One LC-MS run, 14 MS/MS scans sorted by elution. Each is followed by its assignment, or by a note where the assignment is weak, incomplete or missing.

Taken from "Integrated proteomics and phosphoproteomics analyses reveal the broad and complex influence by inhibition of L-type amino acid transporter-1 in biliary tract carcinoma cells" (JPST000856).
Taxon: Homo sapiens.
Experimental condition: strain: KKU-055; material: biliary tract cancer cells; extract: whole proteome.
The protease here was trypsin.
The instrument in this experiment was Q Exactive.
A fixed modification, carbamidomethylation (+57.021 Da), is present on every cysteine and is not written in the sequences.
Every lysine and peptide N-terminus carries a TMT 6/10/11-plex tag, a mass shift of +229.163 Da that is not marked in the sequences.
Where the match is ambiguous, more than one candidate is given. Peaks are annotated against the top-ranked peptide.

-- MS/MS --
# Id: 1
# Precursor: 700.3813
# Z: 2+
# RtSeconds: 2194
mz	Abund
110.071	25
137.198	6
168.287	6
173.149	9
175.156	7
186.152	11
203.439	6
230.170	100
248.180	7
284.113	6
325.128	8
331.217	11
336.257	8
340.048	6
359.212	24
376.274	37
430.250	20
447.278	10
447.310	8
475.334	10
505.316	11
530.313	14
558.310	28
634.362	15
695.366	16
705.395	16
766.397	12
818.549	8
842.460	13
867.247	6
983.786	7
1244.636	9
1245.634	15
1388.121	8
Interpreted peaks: 376.274 y1, 505.316 y2, 634.362 y3, 705.395 y4, 842.460 y5, 359.212 b1, 430.250 b2, 558.310 b3, 695.366 b4, 766.397 b5, 331.217 a1, 530.313 a3, 110.071 imm. H, 230.170 intact tag
Match: EAQHAEEK
ID confidence: very strong
Monoisotopic mass: 1398.7509 Da | Mass error: -2.0 ppm | Protein match: Protein bicaudal D homolog 2 (BICD2, Q8TD16)

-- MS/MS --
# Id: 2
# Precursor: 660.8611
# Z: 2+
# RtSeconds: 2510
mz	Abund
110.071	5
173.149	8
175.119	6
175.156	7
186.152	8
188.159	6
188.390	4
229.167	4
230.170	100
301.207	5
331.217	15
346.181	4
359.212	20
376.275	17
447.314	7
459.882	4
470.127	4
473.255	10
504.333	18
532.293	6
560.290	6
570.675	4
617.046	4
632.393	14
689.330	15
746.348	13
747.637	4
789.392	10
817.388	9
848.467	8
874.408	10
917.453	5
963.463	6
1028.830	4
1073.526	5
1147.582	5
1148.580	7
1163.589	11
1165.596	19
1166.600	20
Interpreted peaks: 376.275 y1, 447.314 y2, 504.333 y3, 632.393 y5, 848.467 y7, 359.212 b1, 473.255 b2, 560.290 b3, 689.330 b4, 746.348 b5, 817.388 b6, 874.408 b7, 331.217 a1, 532.293 a3, 789.392 a6, 230.170 intact tag
Match: ENSEGAGAK
ID confidence: very strong
Monoisotopic mass: 1319.7087 Da | Mass error: -0.8 ppm | Protein match: Prefoldin subunit 2 (PFDN2, Q9UHV9)

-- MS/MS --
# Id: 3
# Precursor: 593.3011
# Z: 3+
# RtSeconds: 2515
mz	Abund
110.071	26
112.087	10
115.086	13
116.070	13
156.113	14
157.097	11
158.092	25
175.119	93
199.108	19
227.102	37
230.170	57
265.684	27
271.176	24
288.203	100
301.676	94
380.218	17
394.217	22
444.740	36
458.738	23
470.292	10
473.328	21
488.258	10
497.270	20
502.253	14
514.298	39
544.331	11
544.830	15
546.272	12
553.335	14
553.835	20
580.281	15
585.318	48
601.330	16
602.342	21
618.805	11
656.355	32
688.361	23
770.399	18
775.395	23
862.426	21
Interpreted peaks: 175.119 y1, 288.203 y2, 514.298 y4, 601.330 y5, 688.361 y6, 775.395 y7, 862.426 y8, 602.342 b3, 301.676 b3++, 394.217 b5++, 458.738 b6++, 502.253 b7++, 158.092 y1-NH3, 271.176 y2-NH3, 497.270 y4-NH3, 470.292 b2-NH3, 585.318 b3-NH3, 656.355 b4-NH3, 770.399 b5-NH3, 580.281 b9-H2O++, 199.108 internal PE-CO, 227.102 internal PE, 112.087 imm. R-NH3, 230.170 intact tag
Match: RTDANESSSSPEIR
ID confidence: very strong
Monoisotopic mass: 1776.8805 Da | Mass error: +0.5 ppm | Protein match: Lethal(3)malignant brain tumor-like protein 3 (L3MBTL3, Q96JM7)

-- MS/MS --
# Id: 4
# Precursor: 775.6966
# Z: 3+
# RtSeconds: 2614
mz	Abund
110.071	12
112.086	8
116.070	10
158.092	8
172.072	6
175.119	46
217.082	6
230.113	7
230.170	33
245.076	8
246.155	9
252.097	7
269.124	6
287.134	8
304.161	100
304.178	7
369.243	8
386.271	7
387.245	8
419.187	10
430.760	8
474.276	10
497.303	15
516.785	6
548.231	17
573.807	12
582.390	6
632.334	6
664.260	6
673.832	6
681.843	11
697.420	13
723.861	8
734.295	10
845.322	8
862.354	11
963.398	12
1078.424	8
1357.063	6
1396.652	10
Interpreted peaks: 175.119 y1, 304.161 y2, 419.187 y3, 548.231 y4, 734.295 y6, 862.354 y7, 963.398 y8, 1078.424 y9, 386.271 b1, 516.785 b8++, 573.807 b9++, 681.843 b11++, 158.092 y1-NH3, 287.134 y2-NH3, 845.322 y7-NH3, 497.303 b2-NH3, 697.420 b4-NH3, 723.861 b12-NH3++, 172.072 internal GN, 217.082 internal TD, 230.113 internal TQ, 245.076 internal DE, 112.086 imm. R-NH3, 230.170 intact tag
Match: RQLSSSSGNTDTQADEDER
ID confidence: very strong
Monoisotopic mass: 2324.0679 Da | Mass error: +0.0 ppm | Protein match: CAP-Gly domain-containing linker protein 1 (CLIP1, P30622)

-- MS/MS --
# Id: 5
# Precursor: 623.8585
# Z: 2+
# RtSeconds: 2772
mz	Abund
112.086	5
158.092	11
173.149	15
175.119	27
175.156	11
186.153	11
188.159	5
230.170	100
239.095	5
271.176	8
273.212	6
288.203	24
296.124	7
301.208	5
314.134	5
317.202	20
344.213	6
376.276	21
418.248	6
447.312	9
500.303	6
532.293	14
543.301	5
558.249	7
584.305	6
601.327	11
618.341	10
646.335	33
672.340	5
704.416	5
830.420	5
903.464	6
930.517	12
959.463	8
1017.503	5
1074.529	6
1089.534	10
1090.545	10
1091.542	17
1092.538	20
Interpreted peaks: 376.276 y1, 447.312 y2, 704.416 y4, 930.517 y6, 317.202 b1, 543.301 b3, 672.340 b4, 230.170 intact tag
Match: SPEEQAK
ID confidence: strong
Monoisotopic mass: 1245.6971 Da | Mass error: +4.3 ppm | Protein match: Tetratricopeptide repeat protein 4 (TTC4, O95801)

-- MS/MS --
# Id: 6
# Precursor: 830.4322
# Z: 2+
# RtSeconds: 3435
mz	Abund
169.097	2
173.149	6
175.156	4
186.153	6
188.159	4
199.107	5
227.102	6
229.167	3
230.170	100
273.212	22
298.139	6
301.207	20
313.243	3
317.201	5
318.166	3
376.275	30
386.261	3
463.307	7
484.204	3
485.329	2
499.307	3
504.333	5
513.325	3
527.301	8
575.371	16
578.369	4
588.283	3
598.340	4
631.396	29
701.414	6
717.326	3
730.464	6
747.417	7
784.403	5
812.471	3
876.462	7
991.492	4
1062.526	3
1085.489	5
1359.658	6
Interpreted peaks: 376.275 y1, 504.333 y2, 575.371 y3, 747.417 y5, 876.462 y6, 991.492 y7, 1062.526 y8, 1359.658 y11, 301.207 b1, 527.301 b3, 598.340 b4, 784.403 b6, 1085.489 b9, 273.212 a1, 499.307 a3, 298.139 internal PEA, 484.204 internal PEAAD, 230.170 intact tag
Match: APEAADEGDAQK
ID confidence: very strong
Monoisotopic mass: 1658.8517 Da | Mass error: -1.1 ppm | Protein match: Homeobox protein Hox-B8 (HOXB8, P17481)

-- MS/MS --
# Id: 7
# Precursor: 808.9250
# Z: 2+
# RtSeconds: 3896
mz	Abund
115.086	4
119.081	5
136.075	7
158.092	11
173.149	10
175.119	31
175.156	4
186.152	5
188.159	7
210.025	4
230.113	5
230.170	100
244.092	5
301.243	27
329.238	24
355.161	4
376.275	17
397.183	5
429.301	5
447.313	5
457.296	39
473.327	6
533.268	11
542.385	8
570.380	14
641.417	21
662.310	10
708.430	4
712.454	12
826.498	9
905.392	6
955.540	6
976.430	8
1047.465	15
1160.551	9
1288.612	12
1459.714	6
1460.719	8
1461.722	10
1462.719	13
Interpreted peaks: 175.119 y1, 533.268 y4, 662.310 y5, 905.392 y7, 976.430 y8, 1047.465 y9, 1160.551 y10, 1288.612 y11, 329.238 b1, 457.296 b2, 570.380 b3, 641.417 b4, 712.454 b5, 826.498 b6, 955.540 b7, 158.092 y1-NH3, 301.243 a1, 429.301 a2, 542.385 a3, 230.113 internal TQ, 244.092 internal NE, 230.170 intact tag
Match: VQIAANEETQER
ID confidence: very strong
Monoisotopic mass: 1615.8369 Da | Mass error: -0.9 ppm | Protein match: Nuclear autoantigenic sperm protein (NASP, P49321)

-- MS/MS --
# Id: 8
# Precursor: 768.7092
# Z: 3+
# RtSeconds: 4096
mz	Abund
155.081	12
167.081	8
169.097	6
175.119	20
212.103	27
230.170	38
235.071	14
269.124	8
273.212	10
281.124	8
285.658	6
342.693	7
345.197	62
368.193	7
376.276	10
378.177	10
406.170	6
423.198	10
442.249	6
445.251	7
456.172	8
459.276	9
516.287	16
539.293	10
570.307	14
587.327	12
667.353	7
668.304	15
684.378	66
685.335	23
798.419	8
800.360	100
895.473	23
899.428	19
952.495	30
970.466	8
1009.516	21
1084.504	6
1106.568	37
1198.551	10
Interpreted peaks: 175.119 y1, 445.251 y4, 516.287 y5, 587.327 y6, 684.378 y7, 342.693 y7++, 798.419 y8, 895.473 y9, 952.495 y10, 1009.516 y11, 1106.568 y12, 345.197 b1, 442.249 b2, 570.307 b3, 685.335 b4, 800.360 b5, 899.428 b6, 970.466 b7, 1084.504 b9, 1198.551 b10, 667.353 y7-NH3, 668.304 b4-NH3, 155.081 internal PG, 169.097 internal PA, 212.103 internal NP, 269.124 internal GNP, 368.193 internal PAAQ, 423.198 internal PGGPN, 456.172 internal PQDD, 230.170 intact tag
Match: DPQDDVAGGNPGGPNPAAQAAR
ID confidence: very strong
Monoisotopic mass: 2303.1093 Da | Mass error: -1.5 ppm | Protein match: COUP transcription factor 1 (NR2F1, P10589)

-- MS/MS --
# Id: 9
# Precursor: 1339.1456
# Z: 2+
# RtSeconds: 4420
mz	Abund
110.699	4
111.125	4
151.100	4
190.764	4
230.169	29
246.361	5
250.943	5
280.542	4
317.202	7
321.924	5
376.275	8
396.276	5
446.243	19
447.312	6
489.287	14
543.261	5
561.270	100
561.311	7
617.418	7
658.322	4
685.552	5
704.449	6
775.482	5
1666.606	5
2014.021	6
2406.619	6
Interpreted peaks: 376.275 y1, 447.312 y2, 617.418 y4, 704.449 y5, 775.482 y6, 317.202 b1, 446.243 b2, 561.270 b3, 658.322 b4, 543.261 b3-H2O, 230.169 intact tag
Match: SEDPPGQEAGSEEEGSSASGLAK
ID confidence: strong
Monoisotopic mass: 2676.2768 Da | Mass error: -0.1 ppm | Protein match: Clustered mitochondria protein homolog (CLUH, O75153)

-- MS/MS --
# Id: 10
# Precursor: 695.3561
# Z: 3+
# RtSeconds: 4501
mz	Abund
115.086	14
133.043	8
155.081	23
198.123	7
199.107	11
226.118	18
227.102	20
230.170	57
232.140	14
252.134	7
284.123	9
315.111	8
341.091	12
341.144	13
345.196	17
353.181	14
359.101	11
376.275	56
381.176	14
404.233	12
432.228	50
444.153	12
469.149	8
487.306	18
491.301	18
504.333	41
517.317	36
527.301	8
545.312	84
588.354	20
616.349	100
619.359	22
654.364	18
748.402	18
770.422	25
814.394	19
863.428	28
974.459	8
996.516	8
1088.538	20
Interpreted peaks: 376.275 y1, 504.333 y2, 619.359 y3, 748.402 y4, 863.428 y5, 1088.538 y7, 345.196 b1, 432.228 b2, 545.312 b3, 616.349 b4, 770.422 b6, 996.516 b8, 487.306 y2-NH3, 974.459 y6-NH3, 527.301 b3-H2O, 404.233 a2, 517.317 a3, 588.354 a4, 155.081 internal PG, 198.123 internal PQ-CO, 199.107 internal PE-CO, 226.118 internal PQ, 227.102 internal PE, 252.134 internal PGP, 284.123 internal GPE, 341.144 internal PQD, 381.176 internal PGPE, 230.170 intact tag
Match: DSLAPGPEPQDEDQK
ID confidence: very strong
Monoisotopic mass: 2083.0475 Da | Mass error: -0.5 ppm | Protein match: Rho guanine nucleotide exchange factor 10 (ARHGEF10, O15013)

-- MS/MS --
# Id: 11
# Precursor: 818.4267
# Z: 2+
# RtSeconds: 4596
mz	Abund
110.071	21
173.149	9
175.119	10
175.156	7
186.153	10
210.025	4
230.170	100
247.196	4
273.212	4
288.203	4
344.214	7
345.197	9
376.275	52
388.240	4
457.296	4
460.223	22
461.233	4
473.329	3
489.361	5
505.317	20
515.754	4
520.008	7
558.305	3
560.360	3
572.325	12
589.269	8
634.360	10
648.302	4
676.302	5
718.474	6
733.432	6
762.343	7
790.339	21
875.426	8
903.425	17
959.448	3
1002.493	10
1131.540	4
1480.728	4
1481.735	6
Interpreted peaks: 376.275 y1, 505.317 y2, 634.360 y3, 733.432 y4, 345.197 b1, 460.223 b2, 589.269 b3, 676.302 b4, 790.339 b5, 903.425 b6, 1002.493 b7, 1131.540 b8, 648.302 a4, 762.343 a5, 875.426 a6, 230.170 intact tag
Match: DDESNLVEEK
ID confidence: very strong
Monoisotopic mass: 1634.8405 Da | Mass error: -1.0 ppm | Protein match: Kinesin light chain 1 (KLC1, Q07866)

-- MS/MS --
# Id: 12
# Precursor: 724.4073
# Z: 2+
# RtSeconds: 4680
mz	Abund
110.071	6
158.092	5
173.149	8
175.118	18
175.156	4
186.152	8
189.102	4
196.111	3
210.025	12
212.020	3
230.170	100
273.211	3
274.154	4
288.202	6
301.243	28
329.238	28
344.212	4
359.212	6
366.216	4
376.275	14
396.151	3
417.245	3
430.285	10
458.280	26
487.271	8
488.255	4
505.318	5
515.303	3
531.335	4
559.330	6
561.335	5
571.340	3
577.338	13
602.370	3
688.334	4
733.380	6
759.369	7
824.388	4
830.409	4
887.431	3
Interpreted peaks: 376.275 y1, 505.318 y2, 359.212 b1, 488.255 b2, 688.334 b4, 759.369 b5, 830.409 b6, 230.170 intact tag
Match: EEAEAALEK
ID confidence: strong
Monoisotopic mass: 1446.7972 Da | Mass error: +2.0 ppm | Protein match: Regulator of microtubule dynamics protein 3 (RMDN3, Q96TC7)

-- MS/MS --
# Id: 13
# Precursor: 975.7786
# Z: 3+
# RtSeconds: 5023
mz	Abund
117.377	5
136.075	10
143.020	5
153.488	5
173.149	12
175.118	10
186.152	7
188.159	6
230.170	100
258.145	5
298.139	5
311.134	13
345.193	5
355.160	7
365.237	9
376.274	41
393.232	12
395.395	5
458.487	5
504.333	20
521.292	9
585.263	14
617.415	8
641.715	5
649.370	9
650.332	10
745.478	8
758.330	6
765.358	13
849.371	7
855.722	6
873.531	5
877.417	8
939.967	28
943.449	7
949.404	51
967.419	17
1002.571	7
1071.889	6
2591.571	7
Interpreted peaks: 376.274 y1, 504.333 y2, 617.415 y3, 745.478 y4, 873.531 y5, 1002.571 y6, 939.967 y13++, 393.232 b1, 521.292 b2, 650.332 b3, 765.358 b4, 949.404 b6-H3PO4, 365.237 a1, 585.263 internal PERSD, 136.075 imm. Y, 230.170 intact tag
Match: YQEDS(+79.97)DPERSDYEEQQLQK
ID confidence: moderate
Runners-up: YQEDSDPERS(+79.97)DYEEQQLQK (very weak); YQEDSDPERSDY(+79.97)EEQQLQK (very weak)
Protein match: RNA demethylase ALKBH5 (ALKBH5, Q6P6C2)

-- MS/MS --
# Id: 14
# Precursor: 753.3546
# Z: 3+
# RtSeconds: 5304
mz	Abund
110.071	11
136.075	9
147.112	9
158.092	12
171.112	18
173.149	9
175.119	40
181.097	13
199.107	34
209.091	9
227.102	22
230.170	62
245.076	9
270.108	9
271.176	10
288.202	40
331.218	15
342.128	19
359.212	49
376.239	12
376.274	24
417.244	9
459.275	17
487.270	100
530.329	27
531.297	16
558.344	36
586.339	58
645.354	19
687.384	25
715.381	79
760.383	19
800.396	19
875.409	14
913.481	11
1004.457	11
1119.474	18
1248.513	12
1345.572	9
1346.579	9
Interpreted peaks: 175.119 y1, 288.202 y2, 417.244 y3, 530.329 y4, 645.354 y5, 760.383 y6, 875.409 y7, 1004.457 y8, 1119.474 y9, 1248.513 y10, 1345.572 y11, 359.212 b1, 487.270 b2, 586.339 b3, 715.381 b4, 913.481 b6, 158.092 y1-NH3, 271.176 y2-NH3, 331.218 a1, 459.275 a2, 558.344 a3, 687.384 a4, 171.112 internal PT-CO, 181.097 internal PT-H2O, 199.107 internal PT, 209.091 internal EP-H2O, 227.102 internal EP, 245.076 internal ED, 342.128 internal PED, 230.170 intact tag, 1346.579 y11 isotope
Match: EQVEPTPEDEDDDIELR
ID confidence: very strong
Monoisotopic mass: 2257.0437 Da | Mass error: -0.8 ppm | Protein match: Retrotransposon-derived protein PEG10 (PEG10, Q86TG7)